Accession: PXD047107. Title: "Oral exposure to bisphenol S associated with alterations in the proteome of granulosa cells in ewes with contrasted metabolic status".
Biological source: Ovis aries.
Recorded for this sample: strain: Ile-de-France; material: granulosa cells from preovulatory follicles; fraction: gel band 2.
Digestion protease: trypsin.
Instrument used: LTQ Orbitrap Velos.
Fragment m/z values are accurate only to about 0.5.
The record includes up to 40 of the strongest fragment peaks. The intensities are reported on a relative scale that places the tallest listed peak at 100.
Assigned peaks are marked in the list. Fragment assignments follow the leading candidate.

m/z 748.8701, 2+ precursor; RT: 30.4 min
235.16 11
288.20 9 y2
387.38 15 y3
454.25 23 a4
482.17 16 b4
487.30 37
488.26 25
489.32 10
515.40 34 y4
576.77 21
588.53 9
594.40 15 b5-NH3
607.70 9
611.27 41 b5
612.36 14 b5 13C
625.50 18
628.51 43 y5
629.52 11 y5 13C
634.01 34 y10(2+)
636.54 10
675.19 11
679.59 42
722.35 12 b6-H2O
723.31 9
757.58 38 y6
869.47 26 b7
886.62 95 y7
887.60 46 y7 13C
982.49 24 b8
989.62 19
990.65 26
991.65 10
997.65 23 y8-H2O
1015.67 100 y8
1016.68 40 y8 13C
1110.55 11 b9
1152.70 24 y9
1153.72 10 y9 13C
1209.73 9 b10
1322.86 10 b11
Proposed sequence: TENHEEEIQVLR (confidence 99%)
Monoisotopic mass: 1495.7267 Da
Precursor error: -0.7 ppm
Matched intensity: 73%
Measured neutral mass: 1495.726 Da
Order not shown by the fragments: T1-E2